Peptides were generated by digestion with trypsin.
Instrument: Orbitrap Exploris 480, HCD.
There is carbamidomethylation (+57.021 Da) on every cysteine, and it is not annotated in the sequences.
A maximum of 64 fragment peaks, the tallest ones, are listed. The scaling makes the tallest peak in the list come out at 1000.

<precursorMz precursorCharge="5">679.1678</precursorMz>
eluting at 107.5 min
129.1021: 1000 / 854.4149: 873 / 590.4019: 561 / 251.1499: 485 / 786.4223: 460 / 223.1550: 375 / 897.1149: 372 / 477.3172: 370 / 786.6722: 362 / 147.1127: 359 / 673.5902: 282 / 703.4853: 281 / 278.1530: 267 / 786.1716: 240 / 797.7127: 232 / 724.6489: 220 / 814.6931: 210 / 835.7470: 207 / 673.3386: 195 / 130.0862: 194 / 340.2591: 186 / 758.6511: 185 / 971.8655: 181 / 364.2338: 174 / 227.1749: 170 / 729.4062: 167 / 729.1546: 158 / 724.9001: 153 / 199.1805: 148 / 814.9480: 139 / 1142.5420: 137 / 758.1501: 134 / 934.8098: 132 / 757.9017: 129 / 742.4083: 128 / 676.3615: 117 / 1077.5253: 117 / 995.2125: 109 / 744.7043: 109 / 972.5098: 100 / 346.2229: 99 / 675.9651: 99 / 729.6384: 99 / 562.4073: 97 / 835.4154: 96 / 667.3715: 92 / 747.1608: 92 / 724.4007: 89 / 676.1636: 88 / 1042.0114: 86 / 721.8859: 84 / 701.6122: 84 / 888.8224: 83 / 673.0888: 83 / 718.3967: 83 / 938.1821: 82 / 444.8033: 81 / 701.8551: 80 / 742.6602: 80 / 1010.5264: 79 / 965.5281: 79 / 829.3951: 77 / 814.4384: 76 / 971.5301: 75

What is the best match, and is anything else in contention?
HLILLIKGLCTGCSRLDRTEIITFTAMMK
Confidence: 99%

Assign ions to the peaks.
147.11 y1, 278.15 y2, 829.40 y7, 797.71 y20+++, 835.42 y21+++, 854.41 y22+++, 897.11 y23+++, 934.81 y24+++, 972.51 y25+++, 251.15 b2, 364.23 b3, 477.32 b4, 590.40 b5, 703.49 b6, 444.80 b8++, 888.82 b23+++, 971.53 b25+++, 995.21 b26+++, 129.10 y1-H2O, 130.09 y1-NH3, 346.22 b3-H2O, 223.16 a2, 562.41 a5, 199.18 int. LI-CO, 227.17 int. LI, 340.26 int. LIL, 835.75 y21+++ iso1, 971.87 b25+++ iso1

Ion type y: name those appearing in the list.
y1, y2, y7, y20, y21, y22, y23, y24 and y25.

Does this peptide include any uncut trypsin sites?
The sequence shows 3: after K7, R15 and R18.